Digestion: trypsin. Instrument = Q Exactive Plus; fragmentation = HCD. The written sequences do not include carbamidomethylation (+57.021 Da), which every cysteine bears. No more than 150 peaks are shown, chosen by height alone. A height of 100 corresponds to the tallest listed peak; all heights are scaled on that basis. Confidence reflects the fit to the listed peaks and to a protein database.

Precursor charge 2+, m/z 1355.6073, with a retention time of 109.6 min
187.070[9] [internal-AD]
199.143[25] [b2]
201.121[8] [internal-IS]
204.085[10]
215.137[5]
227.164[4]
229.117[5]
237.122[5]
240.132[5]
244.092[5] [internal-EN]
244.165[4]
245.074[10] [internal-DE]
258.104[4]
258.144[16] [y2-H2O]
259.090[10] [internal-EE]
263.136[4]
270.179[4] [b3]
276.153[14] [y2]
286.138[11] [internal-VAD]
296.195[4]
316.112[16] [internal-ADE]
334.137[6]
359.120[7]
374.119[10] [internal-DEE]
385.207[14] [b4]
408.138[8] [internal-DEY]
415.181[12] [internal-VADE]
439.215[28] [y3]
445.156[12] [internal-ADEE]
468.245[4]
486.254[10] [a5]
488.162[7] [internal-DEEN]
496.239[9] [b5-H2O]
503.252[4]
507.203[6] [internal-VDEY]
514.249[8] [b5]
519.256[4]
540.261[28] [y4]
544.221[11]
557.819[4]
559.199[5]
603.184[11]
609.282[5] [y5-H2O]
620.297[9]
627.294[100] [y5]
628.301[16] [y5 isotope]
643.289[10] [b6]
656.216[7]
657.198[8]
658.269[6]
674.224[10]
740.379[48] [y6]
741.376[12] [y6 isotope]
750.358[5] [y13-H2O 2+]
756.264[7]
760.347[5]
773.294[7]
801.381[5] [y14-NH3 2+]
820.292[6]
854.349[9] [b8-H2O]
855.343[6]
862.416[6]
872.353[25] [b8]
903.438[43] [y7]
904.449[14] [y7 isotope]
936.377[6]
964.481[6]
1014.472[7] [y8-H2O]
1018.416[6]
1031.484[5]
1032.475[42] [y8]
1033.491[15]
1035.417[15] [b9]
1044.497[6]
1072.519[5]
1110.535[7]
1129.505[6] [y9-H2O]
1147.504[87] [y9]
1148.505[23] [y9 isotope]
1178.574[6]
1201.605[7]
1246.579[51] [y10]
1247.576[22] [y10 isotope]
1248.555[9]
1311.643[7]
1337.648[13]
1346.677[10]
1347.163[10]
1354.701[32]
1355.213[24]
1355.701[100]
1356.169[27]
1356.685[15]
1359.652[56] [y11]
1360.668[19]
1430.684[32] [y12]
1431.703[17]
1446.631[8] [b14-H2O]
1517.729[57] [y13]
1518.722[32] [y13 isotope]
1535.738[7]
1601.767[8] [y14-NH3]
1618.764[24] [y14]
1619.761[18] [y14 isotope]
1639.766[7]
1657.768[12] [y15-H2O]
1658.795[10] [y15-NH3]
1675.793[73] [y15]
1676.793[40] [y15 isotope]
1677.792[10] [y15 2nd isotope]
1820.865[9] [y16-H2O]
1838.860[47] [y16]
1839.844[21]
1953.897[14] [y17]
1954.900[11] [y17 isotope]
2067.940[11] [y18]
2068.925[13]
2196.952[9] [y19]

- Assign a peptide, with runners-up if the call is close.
    VVADEENDYGTSALVDEYISTYEK - 90%

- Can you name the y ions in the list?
  y2, y3, y4, y5, y6, y7, y8, y9, y10, y11, y12, y13, y14, y15, y16, y17, y18 and y19.